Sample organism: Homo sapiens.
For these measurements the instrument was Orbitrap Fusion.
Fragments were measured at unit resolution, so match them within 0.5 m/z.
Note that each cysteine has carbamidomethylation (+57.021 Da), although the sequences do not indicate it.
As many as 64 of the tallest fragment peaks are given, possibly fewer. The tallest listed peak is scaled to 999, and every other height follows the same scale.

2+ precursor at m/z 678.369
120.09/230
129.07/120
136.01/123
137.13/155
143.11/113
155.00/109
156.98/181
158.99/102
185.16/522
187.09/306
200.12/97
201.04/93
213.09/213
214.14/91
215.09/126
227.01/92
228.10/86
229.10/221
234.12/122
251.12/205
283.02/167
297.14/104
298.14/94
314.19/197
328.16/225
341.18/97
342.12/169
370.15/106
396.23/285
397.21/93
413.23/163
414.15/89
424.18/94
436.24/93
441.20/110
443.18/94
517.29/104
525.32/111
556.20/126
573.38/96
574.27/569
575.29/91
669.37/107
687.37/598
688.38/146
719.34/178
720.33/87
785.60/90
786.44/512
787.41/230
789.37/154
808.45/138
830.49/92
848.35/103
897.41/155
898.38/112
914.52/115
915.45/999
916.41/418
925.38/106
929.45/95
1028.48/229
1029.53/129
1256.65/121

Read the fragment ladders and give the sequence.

The 2+ precursor ion, m/z 678.369, has neutral mass 1354.723 Da.

y ladder from the C-terminus, baseline water + proton = 19.018:
y(n) 185.16: +166.14 = residues not identified by this step
y(n) 370.15: +184.99 = a gap that could be A + N, or G + K/Q
y(n) 517.29: +147.14 = F
y(n) 574.27: +56.98 = G
y(n) 687.37: +113.10 = L/I
y(n) 786.44: +99.07 = V
y(n) 915.45: +129.01 = E
y(n) 1028.48: +113.03 = L/I
y(n) 1256.65: +228.17 = a gap that could be D + L/I, or E + V, or M + P, or N + N
What remains between the final y ion and the whole peptide (MH+)? 99.08 = V

b series, N-terminal residue first, counted from a proton (1.007):
b(n) 156.98: +155.97 = a gap that could be R, or G + V
b(n) 214.14: +57.16 = G
b(n) 328.16: +114.02 = N
b(n) 441.20: +113.04 = L/I

Across the two ladders, b 156.98 to the complement of y 1256.65: 56.89 = G

Combined: VGGNLEVLGF<184.99><166.14>. These steps give only the mass of each gap. L stands for leucine or isoleucine, which have the same mass.

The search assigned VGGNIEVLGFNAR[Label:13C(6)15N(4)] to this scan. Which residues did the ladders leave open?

NA accounts for the 184.99 gap (calc. 185.080).
R[Label:13C(6)15N(4)] accounts for the 166.14 gap (calc. 166.109).
The whole peptide comes to 1354.723 Da, against 1354.723 measured.

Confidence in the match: very strong
Labelled peaks:
y1: 185.16
y3: 370.15
y4: 517.29
y5: 574.27
y6: 687.37
y7: 786.44
y8: 915.45
y9: 1028.48
y12: 1256.65
b2: 156.98
b3: 214.14
b4: 328.16
b5: 441.20
y5-H2O: 556.20
b5-NH3: 424.18
a2: 129.07
a5: 413.23
imm. F: 120.09
y5 13C: 575.29
y6 13C: 688.38
y7 13C: 787.41
y8 13C: 916.41
y9 13C: 1029.53